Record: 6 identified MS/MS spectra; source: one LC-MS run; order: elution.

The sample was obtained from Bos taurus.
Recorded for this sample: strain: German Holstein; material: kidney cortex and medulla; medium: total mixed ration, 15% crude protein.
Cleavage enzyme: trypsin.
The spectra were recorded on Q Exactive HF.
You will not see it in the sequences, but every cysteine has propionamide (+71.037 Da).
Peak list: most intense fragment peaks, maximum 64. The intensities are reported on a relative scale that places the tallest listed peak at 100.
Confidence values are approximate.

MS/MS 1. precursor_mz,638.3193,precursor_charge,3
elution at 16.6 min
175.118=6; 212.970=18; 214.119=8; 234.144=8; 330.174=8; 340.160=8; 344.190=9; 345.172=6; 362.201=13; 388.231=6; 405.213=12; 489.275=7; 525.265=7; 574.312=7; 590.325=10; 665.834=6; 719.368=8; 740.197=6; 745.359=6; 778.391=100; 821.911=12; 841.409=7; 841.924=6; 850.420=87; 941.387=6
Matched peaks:
175.118: y1
214.119: b3
340.160: b5-H2O
388.231: y4
489.275: y5
590.325: y6
665.834: y12^2
719.368: y7
778.391: y14^2
821.911: y15^2
841.409: y16-H2O^2
850.420: y16^2
Interpretation: GGVGSPQRPTQEETTAAAR (very strong, 99%)
Monoisotopic mass: 1911.9399 Da

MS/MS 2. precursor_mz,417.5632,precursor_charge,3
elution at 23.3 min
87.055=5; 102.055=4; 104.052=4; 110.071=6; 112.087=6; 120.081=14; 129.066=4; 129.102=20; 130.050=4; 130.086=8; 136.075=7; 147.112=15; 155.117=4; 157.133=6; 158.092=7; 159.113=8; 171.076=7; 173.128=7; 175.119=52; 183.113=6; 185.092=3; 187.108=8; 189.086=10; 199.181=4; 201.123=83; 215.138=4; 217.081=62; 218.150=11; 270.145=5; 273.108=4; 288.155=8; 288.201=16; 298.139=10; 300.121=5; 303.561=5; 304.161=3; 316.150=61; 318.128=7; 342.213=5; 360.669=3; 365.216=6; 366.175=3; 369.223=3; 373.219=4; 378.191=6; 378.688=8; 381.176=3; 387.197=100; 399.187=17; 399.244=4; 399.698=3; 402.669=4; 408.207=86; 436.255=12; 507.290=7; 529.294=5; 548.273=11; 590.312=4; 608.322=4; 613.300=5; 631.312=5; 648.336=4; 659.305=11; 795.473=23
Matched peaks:
87.055: imm(N)
102.055: imm(E)
120.081: imm(F)
129.102: y1-H2O
130.086: y1-NH3
147.112: y1
183.113: y3^2
201.123: y2-NH3
218.150: y2
365.216: y3
399.698: b8-NH3^2
436.255: y4
507.290: y5
529.294: b5
Interpretation: KELSANTAAFAK (very strong, 99%)
Monoisotopic mass: 1249.6667 Da

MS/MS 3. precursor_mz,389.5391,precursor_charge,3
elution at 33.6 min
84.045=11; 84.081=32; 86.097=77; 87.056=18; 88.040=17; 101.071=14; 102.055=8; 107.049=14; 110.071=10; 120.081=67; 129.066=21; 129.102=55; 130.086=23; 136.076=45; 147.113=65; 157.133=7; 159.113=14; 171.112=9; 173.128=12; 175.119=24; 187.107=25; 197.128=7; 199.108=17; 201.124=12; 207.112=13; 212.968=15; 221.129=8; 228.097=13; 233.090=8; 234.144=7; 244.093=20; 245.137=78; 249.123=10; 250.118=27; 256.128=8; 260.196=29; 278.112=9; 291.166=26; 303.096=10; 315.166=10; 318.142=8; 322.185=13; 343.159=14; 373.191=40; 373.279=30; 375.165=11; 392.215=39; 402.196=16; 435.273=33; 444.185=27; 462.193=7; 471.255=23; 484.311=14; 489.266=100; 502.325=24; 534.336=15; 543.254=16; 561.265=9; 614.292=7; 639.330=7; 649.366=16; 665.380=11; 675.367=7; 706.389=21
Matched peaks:
84.081: imm(K-NH3)
120.081: imm(F)
129.102: y1-H2O
130.086: y1-NH3
147.113: y1
159.113: a2
187.107: b2
234.144: y2
245.137: y5^2
256.128: internal PTG
291.166: y3
343.159: internal PTGS
392.215: y4
471.255: y5-H2O
489.266: y5
561.265: b6-H2O
675.367: y7
Interpretation: VSFTGSVPTGSK (very strong, 99%)
Monoisotopic mass: 1165.5979 Da

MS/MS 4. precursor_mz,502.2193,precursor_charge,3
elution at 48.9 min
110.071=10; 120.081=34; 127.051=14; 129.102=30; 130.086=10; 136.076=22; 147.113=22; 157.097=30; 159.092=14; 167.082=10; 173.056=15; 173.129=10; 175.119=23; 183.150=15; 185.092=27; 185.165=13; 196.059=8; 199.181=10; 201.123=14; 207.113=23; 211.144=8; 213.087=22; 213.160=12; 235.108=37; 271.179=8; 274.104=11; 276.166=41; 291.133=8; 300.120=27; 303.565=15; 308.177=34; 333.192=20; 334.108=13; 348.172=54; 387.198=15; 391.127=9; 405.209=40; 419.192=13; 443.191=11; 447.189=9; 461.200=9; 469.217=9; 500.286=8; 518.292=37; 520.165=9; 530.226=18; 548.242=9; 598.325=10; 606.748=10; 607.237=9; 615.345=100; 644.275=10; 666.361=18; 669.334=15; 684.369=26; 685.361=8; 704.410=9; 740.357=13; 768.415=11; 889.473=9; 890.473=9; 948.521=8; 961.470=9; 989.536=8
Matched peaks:
120.081: imm(F)
129.102: y1-H2O
130.086: y1-NH3
147.113: y1
159.092: imm(W)
333.192: y2
391.127: b3
520.165: b4
666.361: y5
Interpretation: M(ox)DQEM(ox)ATSFVWK (strong, 90%)
Monoisotopic mass: 1503.6374 Da

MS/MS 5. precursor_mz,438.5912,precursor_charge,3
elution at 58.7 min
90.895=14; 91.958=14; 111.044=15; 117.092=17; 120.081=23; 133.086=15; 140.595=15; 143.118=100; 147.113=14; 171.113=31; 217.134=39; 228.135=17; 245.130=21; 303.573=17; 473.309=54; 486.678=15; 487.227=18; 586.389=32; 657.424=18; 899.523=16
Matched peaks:
120.081: imm(F)
143.118: a2
147.113: y1
171.113: b2
228.135: internal LN
473.309: y4
487.227: internal PFQN
586.389: y5
657.424: y6
899.523: y8
Interpretation: AVPFQNAILNVK (very strong, 99%)
Monoisotopic mass: 1312.7503 Da

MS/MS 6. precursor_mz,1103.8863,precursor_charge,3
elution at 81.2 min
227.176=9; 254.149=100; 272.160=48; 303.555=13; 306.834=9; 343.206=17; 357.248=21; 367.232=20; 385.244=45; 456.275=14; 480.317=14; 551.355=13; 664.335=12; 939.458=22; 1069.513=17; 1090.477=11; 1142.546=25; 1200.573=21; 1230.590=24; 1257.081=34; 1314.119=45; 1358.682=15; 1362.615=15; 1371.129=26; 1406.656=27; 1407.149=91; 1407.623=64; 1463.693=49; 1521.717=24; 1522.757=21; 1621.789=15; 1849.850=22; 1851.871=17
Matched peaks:
227.176: internal LL
254.149: b3-H2O
272.160: b3
343.206: y3
357.248: a4
367.232: b4-H2O
385.244: b4
480.317: b5-H2O
551.355: b6-H2O
664.335: y6
939.458: y8
1142.546: y19^2
1230.590: y10
1257.081: y21^2
1358.682: y11
1362.615: y23-NH3^2
1371.129: y23^2
1406.656: y24^2
1521.717: y12
1849.850: y15
Interpretation: ATVLLADINDFSTVNDVYKQYFQSSFPAR (strong, 90%)
Monoisotopic mass: 3308.6354 Da